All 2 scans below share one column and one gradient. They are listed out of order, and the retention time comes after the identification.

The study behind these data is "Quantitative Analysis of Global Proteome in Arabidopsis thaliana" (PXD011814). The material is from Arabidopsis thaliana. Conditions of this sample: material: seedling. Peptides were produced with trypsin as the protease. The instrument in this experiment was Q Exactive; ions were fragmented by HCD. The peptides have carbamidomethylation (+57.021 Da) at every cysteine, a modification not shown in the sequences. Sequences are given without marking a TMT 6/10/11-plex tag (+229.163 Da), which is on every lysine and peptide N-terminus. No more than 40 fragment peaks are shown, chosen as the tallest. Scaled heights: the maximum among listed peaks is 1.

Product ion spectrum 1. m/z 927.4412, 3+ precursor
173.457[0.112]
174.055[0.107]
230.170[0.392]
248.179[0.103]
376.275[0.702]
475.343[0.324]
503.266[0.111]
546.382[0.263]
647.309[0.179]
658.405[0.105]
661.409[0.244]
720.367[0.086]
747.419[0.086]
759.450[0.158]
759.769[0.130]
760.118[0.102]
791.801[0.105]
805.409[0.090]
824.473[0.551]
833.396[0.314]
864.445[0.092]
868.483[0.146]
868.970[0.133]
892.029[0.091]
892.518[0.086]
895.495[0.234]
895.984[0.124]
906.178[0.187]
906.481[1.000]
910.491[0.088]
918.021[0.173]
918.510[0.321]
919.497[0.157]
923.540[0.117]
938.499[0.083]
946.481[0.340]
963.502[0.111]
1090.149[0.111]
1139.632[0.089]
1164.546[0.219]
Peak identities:
230.17  whole tag
376.28  y1
475.34  y2
503.27  b3
546.38  y3
647.31  b5
661.41  y4
720.37  y11-NH3²⁺
824.47  y5
833.40  b6
923.54  y6
946.48  b7
1164.55  b8
Assignment: SADGSWLW[Dioxidation]CTTDDTVYDAVK
Estimated confidence: fairly high
Elution time: 32.9 minutes

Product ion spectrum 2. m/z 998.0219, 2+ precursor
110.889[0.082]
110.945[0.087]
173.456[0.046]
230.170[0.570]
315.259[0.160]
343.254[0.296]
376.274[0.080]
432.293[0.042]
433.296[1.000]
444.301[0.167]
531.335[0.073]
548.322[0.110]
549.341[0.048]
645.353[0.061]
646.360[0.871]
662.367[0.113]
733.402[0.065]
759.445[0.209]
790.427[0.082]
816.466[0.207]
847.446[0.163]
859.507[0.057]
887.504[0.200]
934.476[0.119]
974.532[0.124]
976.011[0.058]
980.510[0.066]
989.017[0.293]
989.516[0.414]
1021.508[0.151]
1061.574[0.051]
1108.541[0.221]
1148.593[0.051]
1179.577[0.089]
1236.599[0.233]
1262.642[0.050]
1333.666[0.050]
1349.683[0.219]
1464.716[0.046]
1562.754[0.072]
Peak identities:
230.17  whole tag
315.26  a1
343.25  b1
376.27  y1
433.30  y2
444.30  b2
531.34  b3
548.32  y3
646.36  b4
662.37  y4
733.40  y5
759.45  b5
790.43  y6
816.47  b6
847.45  y7
859.51  a7
887.50  b7
934.48  y8
974.53  b8
989.02  p-H2O²⁺
989.52  p-NH3²⁺
1021.51  y9
1061.57  b9
1108.54  y10
1148.59  b10
1179.58  y11
1236.60  y12
1262.64  b12
1333.67  b13
1349.68  y13
1464.72  y14
1562.75  b15
Assignment: LTSDLGASSSGGANN[Deamidated]GK
Estimated confidence: high
Elution time: 20.8 minutes